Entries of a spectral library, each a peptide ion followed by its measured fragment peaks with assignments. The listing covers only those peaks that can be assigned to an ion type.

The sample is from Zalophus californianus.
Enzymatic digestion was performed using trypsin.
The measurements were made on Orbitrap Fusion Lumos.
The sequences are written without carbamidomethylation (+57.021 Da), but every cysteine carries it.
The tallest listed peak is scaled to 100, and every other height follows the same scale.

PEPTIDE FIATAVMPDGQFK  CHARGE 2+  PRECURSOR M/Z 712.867
129.10 / 16 (y1-H2O)
130.09 / 6 (y1-NH3)
145.10 / 4 (internal AT-CO)
147.11 / 11 (y1)
155.08 / 8 (internal AT-H2O)
173.06 / 12 (internal DG)
173.09 / 8 (internal AT)
186.09 / 5 (internal GQ)
213.09 / 4 (internal PD)
226.12 / 16 (internal ATA-H2O)
233.17 / 91 (a2)
244.13 / 4 (internal ATA)
261.16 / 39 (b2)
270.11 / 5 (internal PDG)
272.16 / 6 (internal TAV)
294.18 / 8 (y2)
302.15 / 6 (internal AVM)
332.20 / 11 (b3)
343.20 / 8 (internal ATAV)
398.17 / 17 (internal PDGQ)
404.23 / 5 (y3-H2O)
415.24 / 9 (b4-H2O)
479.26 / 30 (y4)
486.27 / 5 (b5-H2O)
545.24 / 8 (internal PDGQF)
594.29 / 4 (y5)
673.33 / 9 (y6-H2O)
674.32 / 7 (y6-NH3)
691.34 / 100 (y6)
804.38 / 4 (y7-H2O)
813.44 / 6 (b8-H2O)
822.39 / 50 (y7)
921.45 / 27 (y8)
992.49 / 22 (y9)
1093.54 / 22 (y10)
1146.57 / 4 (y11-H2O)
1164.58 / 38 (y11)
Estimated probability: 0.99

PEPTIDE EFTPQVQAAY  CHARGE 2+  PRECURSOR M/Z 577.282
120.08 / 24 (immonium F)
136.08 / 75 (immonium Y)
182.08 / 100 (y1)
235.11 / 7 (y2-H2O)
249.12 / 30 (a2)
253.12 / 29 (y2)
259.11 / 11 (b2-H2O)
271.14 / 7 (internal QAA)
277.12 / 15 (b2)
299.17 / 9 (internal VQA)
325.19 / 34 (internal PQV)
327.17 / 6 (internal TPQ)
360.16 / 19 (b3-H2O)
370.21 / 5 (internal VQAA)
378.17 / 6 (b3)
426.24 / 5 (internal TPQV)
434.21 / 7 (y4-H2O)
453.25 / 32 (internal PQVQ)
474.24 / 5 (internal FTPQ)
524.29 / 22 (internal PQVQA)
585.27 / 14 (b5-H2O)
595.32 / 9 (internal PQVQAA)
603.28 / 18 (b5)
684.34 / 19 (b6-H2O)
702.35 / 13 (b6)
776.40 / 6 (y7)
812.40 / 5 (b7-H2O)
830.41 / 6 (b7)
883.44 / 9 (b8-H2O)
901.44 / 5 (b8)
Estimated probability: 0.99

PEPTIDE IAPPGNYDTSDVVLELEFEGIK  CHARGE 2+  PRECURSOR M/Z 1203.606
157.13 / 16 (a2)
260.20 / 29 (y2)
282.18 / 30 (b3)
317.22 / 95 (y3)
446.26 / 54 (y4)
593.33 / 100 (y5)
722.38 / 42 (y6)
835.46 / 71 (y7)
964.50 / 52 (y8)
1077.58 / 62 (y9)
1078.59 / 75 (y9+i)
1103.05 / 35 (y20-NH3^2)
1111.56 / 71 (y20^2)
1176.65 / 59 (y10)
1275.73 / 37 (y11)
1578.84 / 37 (y14)
Estimated probability: 0.99